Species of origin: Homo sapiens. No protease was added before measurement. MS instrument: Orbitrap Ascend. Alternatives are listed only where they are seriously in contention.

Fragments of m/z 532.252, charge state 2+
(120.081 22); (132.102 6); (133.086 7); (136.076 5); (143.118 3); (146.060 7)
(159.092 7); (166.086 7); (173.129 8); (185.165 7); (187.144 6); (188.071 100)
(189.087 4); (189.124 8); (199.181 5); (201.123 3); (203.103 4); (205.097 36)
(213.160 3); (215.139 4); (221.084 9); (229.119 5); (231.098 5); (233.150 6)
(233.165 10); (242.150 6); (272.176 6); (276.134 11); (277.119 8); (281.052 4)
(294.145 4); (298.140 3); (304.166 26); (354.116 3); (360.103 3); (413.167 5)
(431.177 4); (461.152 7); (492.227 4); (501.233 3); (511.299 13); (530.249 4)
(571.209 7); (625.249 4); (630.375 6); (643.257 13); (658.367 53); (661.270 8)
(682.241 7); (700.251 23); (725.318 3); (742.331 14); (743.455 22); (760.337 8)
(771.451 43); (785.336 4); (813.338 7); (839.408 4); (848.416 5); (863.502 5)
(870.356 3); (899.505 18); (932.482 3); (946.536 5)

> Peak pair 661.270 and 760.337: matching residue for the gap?
The gap equals 99.067 and corresponds to valine (V), which has a residue mass of 99.068.

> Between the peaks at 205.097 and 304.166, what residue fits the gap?
The residue matching the gap of 99.069 is valine (V), residue mass 99.068.

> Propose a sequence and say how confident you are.
TEDDSLVVW
Certainty: very high, 99%

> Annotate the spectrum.
ion	m/z
imm W	159.09
a2	203.10
y1	205.10
b2	231.10
y2	304.17
b4	461.15
b6-H2O	643.26
b6	661.27
b7-H2O	742.33
b7	760.34

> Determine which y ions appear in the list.
y1 and y2.